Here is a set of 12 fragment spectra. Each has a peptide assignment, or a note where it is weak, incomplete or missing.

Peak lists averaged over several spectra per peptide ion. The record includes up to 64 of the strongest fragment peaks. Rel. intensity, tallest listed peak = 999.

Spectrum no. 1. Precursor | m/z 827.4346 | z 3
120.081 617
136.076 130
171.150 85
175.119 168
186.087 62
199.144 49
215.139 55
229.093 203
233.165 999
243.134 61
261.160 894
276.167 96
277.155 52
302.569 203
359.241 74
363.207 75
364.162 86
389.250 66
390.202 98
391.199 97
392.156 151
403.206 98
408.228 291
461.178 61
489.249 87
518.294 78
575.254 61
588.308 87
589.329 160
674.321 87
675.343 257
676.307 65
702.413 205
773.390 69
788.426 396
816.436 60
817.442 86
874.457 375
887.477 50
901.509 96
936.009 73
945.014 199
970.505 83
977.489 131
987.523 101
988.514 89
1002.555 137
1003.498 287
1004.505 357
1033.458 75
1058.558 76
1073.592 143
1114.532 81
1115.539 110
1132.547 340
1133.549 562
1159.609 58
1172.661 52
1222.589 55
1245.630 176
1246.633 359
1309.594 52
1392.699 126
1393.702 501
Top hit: A[Trimethyl]NYSNPPAHGASVVATILSNDALR
Match confidence: good
Assigned peaks:
175.119 → y1
359.241 → y3
588.308 → y5
675.343 → y6
788.426 → y7
901.509 → y8
1002.555 → y9
1073.592 → y10
1172.661 → y11
945.014 → y19++
391.199 → b3
887.477 → y18-H2O++
936.009 → y19-H2O++
363.207 → a3
136.076 → immonium Y

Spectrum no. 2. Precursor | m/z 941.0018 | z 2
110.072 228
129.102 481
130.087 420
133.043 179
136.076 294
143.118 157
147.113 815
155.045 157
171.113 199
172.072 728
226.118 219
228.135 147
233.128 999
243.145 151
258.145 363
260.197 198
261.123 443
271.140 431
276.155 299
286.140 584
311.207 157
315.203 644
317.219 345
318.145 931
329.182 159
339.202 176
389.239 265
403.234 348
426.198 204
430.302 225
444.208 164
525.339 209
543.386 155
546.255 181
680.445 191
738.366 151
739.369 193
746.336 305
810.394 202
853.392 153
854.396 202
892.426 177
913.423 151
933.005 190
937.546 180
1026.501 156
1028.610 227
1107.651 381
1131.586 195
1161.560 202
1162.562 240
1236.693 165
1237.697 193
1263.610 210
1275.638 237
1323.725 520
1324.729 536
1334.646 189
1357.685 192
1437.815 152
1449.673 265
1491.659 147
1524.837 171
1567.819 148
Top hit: LGDASLSEGLEQ[Deamidated]HLLGLK
Match confidence: firm
Assigned peaks:
147.113 → y1
260.197 → y2
317.219 → y3
430.302 → y4
543.386 → y5
680.445 → y6
1524.837 → y14
171.113 → b2
286.140 → b3
444.208 → b5
129.102 → y1-H2O
130.087 → y1-NH3
426.198 → b5-H2O
143.118 → a2
258.145 → a3
110.072 → immonium H

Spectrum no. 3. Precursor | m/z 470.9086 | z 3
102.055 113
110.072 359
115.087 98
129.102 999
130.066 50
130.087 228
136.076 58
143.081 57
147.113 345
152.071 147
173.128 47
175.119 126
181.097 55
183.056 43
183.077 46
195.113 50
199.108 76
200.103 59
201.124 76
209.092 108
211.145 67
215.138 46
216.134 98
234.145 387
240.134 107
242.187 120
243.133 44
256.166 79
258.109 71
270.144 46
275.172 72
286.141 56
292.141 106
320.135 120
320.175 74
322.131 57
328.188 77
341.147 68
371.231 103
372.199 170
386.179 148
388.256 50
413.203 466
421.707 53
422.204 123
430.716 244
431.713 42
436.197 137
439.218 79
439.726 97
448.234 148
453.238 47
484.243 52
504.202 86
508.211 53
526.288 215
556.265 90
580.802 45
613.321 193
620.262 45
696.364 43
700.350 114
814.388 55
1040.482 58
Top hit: LKEPENSSIY[Oxidation]SK
Match confidence: firm
Assigned peaks:
147.113 → y1
234.145 → y2
413.203 → y3
526.288 → y4
613.321 → y5
700.350 → y6
814.388 → y7
1040.482 → y9
242.187 → b2
371.231 → b3
129.102 → y1-H2O
130.087 → y1-NH3
216.134 → y2-H2O
341.147 → internal-PEN
484.243 → internal-KEPE
102.055 → immonium E
136.076 → immonium Y

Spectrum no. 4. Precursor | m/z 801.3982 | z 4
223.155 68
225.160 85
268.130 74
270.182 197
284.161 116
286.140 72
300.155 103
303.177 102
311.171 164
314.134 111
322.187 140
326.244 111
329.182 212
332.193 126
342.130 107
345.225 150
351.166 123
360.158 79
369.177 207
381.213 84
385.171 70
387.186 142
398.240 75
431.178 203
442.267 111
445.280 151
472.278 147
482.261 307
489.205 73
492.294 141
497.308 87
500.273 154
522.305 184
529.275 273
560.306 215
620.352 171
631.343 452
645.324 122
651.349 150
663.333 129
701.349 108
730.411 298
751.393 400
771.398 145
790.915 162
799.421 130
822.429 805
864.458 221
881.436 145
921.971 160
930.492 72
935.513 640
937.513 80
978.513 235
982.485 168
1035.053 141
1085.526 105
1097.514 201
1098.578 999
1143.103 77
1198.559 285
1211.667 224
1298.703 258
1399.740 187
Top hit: VLSFESKVIIM[Oxidation]DEPTDALTDTETESLFR
Match confidence: good
Assigned peaks:
322.187 → y2
522.305 → y4
651.349 → y5
881.436 → y7
982.485 → y8
1097.514 → y9
1198.559 → y10
663.333 → b6
645.324 → b6-H2O

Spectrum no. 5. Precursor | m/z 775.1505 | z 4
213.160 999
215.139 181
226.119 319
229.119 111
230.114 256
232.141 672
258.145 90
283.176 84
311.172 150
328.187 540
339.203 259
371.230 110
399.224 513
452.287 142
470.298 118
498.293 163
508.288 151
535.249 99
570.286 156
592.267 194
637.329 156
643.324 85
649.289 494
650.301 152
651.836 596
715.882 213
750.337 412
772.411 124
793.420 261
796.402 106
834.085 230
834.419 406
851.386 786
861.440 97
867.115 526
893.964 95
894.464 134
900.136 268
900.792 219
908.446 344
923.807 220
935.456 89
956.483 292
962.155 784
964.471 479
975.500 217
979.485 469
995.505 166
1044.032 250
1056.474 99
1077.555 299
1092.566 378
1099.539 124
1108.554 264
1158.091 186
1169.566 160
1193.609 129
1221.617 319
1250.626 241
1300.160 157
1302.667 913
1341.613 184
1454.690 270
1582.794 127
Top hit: LVDAVVN[Deamidated]AVEHYNEIKPQLLTTGGTSDGR
Match confidence: firm
Assigned peaks:
232.141 → y2
535.249 → y5
592.267 → y6
649.289 → y7
750.337 → y8
851.386 → y9
964.471 → y10
1077.555 → y11
1302.667 → y13
651.836 → y13++
715.882 → y14++
893.964 → y17++
975.500 → y18++
1044.032 → y19++
1108.554 → y20++
1158.091 → y21++
1193.609 → y22++
995.505 → y28+++
213.160 → b2
328.187 → b3
399.224 → b4
498.293 → b5
834.419 → b15++
643.324 → y13-NH3++
1099.539 → y20-H2O++
371.230 → a4
470.298 → a5
215.139 → internal-LT
226.119 → internal-PQ
229.119 → internal-VE
339.203 → internal-PQL
452.287 → internal-PQLL
650.301 → y7 M+1
894.464 → y17++ M+1

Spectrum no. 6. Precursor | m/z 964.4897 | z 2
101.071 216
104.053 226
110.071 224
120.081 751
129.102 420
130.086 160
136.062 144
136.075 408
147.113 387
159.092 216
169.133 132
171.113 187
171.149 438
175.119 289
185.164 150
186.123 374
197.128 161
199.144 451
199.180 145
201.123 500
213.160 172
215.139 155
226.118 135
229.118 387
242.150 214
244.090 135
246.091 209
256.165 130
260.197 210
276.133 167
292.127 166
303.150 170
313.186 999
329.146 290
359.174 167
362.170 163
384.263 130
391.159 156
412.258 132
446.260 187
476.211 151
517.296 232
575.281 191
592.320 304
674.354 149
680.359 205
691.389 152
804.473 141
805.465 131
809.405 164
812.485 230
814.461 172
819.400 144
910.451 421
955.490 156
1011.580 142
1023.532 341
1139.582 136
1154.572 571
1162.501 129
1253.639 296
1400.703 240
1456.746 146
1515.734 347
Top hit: VVNVDF[Deamidated]VMLTEYAADIK
Match confidence: firm
Assigned peaks:
147.113 → y1
260.197 → y2
446.260 → y4
517.296 → y5
680.359 → y6
809.405 → y7
910.451 → y8
1023.532 → y9
1154.572 → y10
1253.639 → y11
199.144 → b2
313.186 → b3
412.258 → b4
129.102 → y1-H2O
130.086 → y1-NH3
171.149 → a2
384.263 → a4
955.490 → parent-H2O++
197.128 → internal-LT-H2O
201.123 → internal-DI-CO
215.139 → internal-LT
229.118 → internal-DI
329.146 → internal-NVD
104.053 → immonium M
120.081 → immonium F
136.075 → immonium Y

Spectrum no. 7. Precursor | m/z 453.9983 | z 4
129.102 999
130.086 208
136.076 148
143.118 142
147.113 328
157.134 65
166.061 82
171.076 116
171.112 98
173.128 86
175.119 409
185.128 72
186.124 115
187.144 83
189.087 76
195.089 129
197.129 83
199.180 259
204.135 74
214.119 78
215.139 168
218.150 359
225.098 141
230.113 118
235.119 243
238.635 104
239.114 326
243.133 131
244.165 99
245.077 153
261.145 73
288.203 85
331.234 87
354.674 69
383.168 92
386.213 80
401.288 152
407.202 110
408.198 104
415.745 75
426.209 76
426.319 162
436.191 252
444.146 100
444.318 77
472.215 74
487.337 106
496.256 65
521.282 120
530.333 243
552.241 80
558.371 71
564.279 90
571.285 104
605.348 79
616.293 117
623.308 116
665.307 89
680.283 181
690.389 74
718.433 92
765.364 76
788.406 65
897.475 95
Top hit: YRSPQGVKTEHEILR
Match confidence: good
Assigned peaks:
175.119 → y1
288.203 → y2
401.288 → y3
530.333 → y4
897.475 → y7
407.202 → b3
788.406 → b7
136.076 → immonium Y

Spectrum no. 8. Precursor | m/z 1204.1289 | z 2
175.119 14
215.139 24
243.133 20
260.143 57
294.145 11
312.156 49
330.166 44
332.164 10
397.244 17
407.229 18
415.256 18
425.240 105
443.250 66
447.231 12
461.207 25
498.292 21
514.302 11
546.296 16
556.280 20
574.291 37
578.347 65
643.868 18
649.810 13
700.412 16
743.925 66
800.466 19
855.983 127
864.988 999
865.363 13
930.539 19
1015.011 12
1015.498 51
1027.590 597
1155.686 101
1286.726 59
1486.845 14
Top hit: NMM[Oxidation]GTKEISLMKPGSLLINASR
Match confidence: tentative
Competing matches: NM[Oxidation]MGTKEISLMKPGSLLINASR [speculative]
Assigned peaks for the first candidate:
175.119 → y1
447.231 → y4
930.539 → y9
1027.590 → y10
1155.686 → y11
578.347 → y11++
1286.726 → y12
643.868 → y12++
700.412 → y13++
1486.845 → y14
743.925 → y14++
800.466 → y15++
864.988 → y16++
855.983 → y16-H2O++
215.139 → internal-EI-CO
243.133 → internal-EI
260.143 → internal-MK
312.156 → internal-EIS-H2O
330.166 → internal-EIS
332.164 → internal-SLM
443.250 → internal-EISL

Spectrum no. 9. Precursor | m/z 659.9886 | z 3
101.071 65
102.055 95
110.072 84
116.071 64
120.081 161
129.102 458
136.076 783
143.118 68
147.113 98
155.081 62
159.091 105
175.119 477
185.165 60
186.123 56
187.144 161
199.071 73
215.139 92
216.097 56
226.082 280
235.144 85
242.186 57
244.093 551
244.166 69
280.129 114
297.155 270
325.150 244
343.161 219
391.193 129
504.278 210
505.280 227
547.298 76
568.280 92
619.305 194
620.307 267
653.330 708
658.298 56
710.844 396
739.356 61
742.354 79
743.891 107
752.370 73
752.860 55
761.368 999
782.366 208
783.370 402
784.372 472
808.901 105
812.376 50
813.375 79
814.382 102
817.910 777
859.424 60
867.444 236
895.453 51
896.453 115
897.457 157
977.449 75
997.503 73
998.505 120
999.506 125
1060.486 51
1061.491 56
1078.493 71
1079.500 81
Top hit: ENVLTDGIQTF[Deamidated]PDRTDR
Match confidence: good
Assigned peaks:
175.119 → y1
391.193 → y3
547.298 → y4
244.093 → b2
343.161 → b3
742.354 → y6-NH3
752.860 → y13-H2O++
859.424 → y15-NH3++
226.082 → b2-H2O
325.150 → b3-H2O
102.055 → a1
216.097 → a2
101.071 → immonium Q
120.081 → immonium F

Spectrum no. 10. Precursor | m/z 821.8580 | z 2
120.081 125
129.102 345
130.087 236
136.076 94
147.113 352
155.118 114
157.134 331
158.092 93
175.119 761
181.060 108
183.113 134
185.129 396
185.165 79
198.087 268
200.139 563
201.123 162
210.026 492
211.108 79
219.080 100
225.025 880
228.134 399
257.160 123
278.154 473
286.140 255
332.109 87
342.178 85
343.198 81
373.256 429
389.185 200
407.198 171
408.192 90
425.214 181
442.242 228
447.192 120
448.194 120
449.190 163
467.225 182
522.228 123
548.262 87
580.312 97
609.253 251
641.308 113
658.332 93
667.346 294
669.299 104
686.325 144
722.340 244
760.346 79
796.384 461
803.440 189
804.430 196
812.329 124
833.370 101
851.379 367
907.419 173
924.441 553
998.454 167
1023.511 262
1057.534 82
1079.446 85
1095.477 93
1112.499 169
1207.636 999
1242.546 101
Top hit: [Carboxymethyl]-NLNMNFELSDEMK
Match confidence: firm
Assigned peaks:
147.113 → y1
278.154 → y2
407.198 → y3
522.228 → y4
609.253 → y5
722.340 → y6
851.379 → y7
998.454 → y8
1112.499 → y9
286.140 → b2
129.102 → y1-H2O
130.087 → y1-NH3
389.185 → y3-H2O
833.370 → y7-H2O
1095.477 → y9-NH3
332.109 → internal-SDE
120.081 → immonium F

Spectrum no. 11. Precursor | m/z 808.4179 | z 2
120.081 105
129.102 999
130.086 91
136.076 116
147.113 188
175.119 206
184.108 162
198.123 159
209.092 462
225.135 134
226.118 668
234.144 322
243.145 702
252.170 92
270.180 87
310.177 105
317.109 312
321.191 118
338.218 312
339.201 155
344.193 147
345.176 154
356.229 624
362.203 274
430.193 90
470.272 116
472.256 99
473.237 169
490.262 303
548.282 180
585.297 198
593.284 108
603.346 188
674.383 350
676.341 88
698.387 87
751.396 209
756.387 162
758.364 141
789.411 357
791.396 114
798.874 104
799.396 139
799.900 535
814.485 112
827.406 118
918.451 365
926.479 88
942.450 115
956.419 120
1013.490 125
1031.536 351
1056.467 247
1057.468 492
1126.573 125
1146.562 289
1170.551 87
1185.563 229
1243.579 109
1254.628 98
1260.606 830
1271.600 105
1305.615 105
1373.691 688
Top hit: NKLNDLEDALQQAK[Oxidation]
Match confidence: firm
Assigned peaks:
234.144 → y2
362.203 → y3
490.262 → y4
603.346 → y5
674.383 → y6
789.411 → y7
918.451 → y8
1031.536 → y9
1146.562 → y10
1260.606 → y11
1373.691 → y12
751.396 → y13++
243.145 → b2
356.229 → b3
470.272 → b4
585.297 → b5
698.387 → b6
942.450 → b8
1013.490 → b9
1126.573 → b10
1254.628 → b11
344.193 → y3-H2O
345.176 → y3-NH3
472.256 → y4-H2O
473.237 → y4-NH3
1243.579 → y11-NH3
225.135 → b2-H2O
226.118 → b2-NH3
338.218 → b3-H2O
339.201 → b3-NH3
799.900 → parent-NH3++

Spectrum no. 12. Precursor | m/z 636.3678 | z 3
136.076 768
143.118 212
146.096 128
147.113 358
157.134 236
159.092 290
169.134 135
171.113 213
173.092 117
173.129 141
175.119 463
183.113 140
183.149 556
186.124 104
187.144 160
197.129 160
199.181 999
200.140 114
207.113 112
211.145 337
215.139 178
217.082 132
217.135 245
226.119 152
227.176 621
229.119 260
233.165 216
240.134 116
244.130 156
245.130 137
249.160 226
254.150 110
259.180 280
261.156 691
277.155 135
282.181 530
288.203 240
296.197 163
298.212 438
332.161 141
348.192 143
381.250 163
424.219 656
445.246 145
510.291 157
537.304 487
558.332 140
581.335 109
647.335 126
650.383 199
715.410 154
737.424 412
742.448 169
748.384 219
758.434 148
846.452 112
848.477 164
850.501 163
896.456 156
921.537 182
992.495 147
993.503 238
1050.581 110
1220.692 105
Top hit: LIAYPI[Oxidation]AVEALSLIYNK
Match confidence: firm
Assigned peaks:
147.113 → y1
261.156 → y2
424.219 → y3
537.304 → y4
650.383 → y5
737.424 → y6
850.501 → y7
921.537 → y8
1050.581 → y9
1220.692 → y11
227.176 → b2
298.212 → b3
558.332 → b5
758.434 → b7
244.130 → y2-NH3
715.410 → y13-NH3++
199.181 → a2
143.118 → internal-AV-CO
171.113 → internal-AV
229.119 → internal-VE
249.160 → internal-IY-CO
277.155 → internal-IY
332.161 → internal-AYP
348.192 → internal-IAY
445.246 → internal-IAYP
136.076 → immonium Y

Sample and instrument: This one is from Escherichia coli. Fragmentation | HCD.